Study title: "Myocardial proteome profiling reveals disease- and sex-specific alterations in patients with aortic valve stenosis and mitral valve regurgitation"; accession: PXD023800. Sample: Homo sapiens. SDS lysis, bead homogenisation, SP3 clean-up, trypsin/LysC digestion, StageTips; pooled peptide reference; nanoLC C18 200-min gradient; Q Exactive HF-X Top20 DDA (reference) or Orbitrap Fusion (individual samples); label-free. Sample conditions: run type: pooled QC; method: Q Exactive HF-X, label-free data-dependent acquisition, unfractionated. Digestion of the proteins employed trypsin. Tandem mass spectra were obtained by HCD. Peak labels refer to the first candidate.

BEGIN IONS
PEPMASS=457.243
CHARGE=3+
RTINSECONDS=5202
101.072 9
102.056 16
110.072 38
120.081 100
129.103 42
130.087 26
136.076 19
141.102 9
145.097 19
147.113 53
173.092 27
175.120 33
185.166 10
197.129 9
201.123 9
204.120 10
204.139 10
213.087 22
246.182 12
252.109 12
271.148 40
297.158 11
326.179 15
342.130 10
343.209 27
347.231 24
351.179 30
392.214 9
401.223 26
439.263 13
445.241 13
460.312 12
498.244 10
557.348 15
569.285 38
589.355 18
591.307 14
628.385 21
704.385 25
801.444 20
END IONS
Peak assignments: 147.113 y1 +K; 246.182 y2 +V; 347.231 y3 +T; 460.312 y4 +L; 589.355 y5 +E; 704.385 y6 +D; 801.444 y7 +P; 401.223 y7^2; 351.179 b3 +VNH; 498.244 b4 +F; 569.285 b5 +A; 129.103 y1-H2O; 130.087 y1-NH3; 392.214 y7-H2O^2; 201.123 TV internal; 213.087 PD internal; 252.109 NH internal; 342.130 PDE internal; 102.056 E immonium; 110.072 H immonium; 120.081 F immonium
Candidates:
1. VNHFAPDELTVK [0.99]
PTMs: none
Share of listed intensity explained: 63%
Backbone bonds with an ion: 9 of 11
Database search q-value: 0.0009
Protein: Heat shock protein beta-1 (HSPB1, P04792)
Position in protein: 101-112
Species: Homo sapiens
Cleavage: one end was not made by the enzyme
Order not fixed by the main ion series: V1-H3